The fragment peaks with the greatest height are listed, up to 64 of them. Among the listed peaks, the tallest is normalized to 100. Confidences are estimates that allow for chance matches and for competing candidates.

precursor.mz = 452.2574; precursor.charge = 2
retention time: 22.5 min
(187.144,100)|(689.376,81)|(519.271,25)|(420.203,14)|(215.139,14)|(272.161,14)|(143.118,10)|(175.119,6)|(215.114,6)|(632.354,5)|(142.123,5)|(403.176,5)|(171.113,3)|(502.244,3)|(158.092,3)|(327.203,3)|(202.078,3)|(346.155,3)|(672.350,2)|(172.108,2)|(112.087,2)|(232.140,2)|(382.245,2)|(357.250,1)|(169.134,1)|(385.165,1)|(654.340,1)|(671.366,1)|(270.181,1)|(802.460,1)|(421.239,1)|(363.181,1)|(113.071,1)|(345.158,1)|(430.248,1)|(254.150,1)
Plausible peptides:
* TIGIVGMGR | 99%
Modifications: none; Chemical formula: C38H70N12O11S; Monoisotopic mass: 902.5008 Da; Error: -0.6 ppm; Explained intensity: 93%; Bonds covered: 8 of 8; Precursor neutral mass: 902.500 Da; Order not shown by the fragments: none
Peaks accounted for: 187.144 a2, 689.376 y7, 519.271 y5, 420.203 y4, 215.139 b2, 272.161 b3, 143.118 int IG-CO, 175.119 y1, 215.114 y2-NH3, 632.354 y6, 403.176 y4-NH3, 171.113 int IG, 502.244 y5-NH3, 158.092 y1-NH3, 327.203 int GIVG, 346.155 y3-NH3, 672.350 y7-NH3, 112.087 imm. R-NH3, 232.140 y2, 270.181 int GIV, 802.460 y8, 363.181 y3, 345.158 int VGMG, 254.150 b3-H2O

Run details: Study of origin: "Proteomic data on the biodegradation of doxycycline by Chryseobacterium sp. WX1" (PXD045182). Derived from Chryseobacterium sp. P567. The proteins had been digested by trypsin. Instrument used: Orbitrap Exploris 480. Fragmentation used: HCD.